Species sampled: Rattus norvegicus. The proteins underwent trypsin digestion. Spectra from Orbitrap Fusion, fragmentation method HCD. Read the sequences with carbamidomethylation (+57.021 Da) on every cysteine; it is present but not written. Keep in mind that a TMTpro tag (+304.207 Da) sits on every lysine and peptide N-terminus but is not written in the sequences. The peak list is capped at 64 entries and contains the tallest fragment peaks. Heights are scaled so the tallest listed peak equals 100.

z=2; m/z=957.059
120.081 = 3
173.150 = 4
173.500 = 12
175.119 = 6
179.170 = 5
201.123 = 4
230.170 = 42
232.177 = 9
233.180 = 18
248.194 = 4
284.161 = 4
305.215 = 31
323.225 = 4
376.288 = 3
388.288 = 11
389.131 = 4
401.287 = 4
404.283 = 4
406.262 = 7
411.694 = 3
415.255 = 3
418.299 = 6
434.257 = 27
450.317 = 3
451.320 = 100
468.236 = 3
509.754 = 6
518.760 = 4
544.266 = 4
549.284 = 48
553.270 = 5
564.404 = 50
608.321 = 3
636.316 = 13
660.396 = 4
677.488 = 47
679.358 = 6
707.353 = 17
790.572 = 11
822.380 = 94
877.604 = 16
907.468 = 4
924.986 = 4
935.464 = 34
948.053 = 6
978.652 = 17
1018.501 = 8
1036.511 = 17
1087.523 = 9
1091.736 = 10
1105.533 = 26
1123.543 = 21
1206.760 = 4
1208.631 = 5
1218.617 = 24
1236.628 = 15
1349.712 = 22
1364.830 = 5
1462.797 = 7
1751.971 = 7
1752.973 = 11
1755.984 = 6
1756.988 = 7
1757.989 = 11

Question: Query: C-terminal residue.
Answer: Lysine, K.

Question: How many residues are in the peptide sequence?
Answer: Residues: 12.

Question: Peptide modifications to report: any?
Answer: No, none to report.

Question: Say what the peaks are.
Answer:
- y(1), 451.320
- b(5), 822.380
- y(2), 564.404
- b(2), 549.284
- y(3), 677.488
- b(6), 935.464
- tag ion, 305.215
- b(1), 434.257
- b(8)-18, 1105.533
- b(9)-18, 1218.617
- b(10), 1349.712
- b(8), 1123.543
- b(4), 707.353
- b(7), 1036.511
- y(6), 978.652
- y(5), 877.604
- b(9), 1236.628
- b(3), 636.316
- y(4), 790.572
- y(7), 1091.736
- b(7)-18, 1018.501
- a(1), 406.262
- b(11), 1462.797
- a(4), 679.358
- precursor-18^2, 948.053
- a(9), 1208.631
- y(10), 1364.830
- y(8), 1206.760
- a(6), 907.468
- internal DSAD, 389.131
- internal SI, 201.123
- internal ITSI, 415.255
- a(3), 608.321

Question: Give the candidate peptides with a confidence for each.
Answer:
- EDSADITSILLK, 0.99

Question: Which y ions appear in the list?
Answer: y1, y2, y3, y4, y5, y6, y7, y8 and y10.

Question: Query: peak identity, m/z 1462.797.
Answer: m/z 1462.797 is b(11): the first 11 residues (EDSADITSILL), charge 1+.

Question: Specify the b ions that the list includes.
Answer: b1, b2, b3, b4, b5, b6, b7, b8, b9, b10 and b11.

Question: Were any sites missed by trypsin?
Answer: The peptide contains none.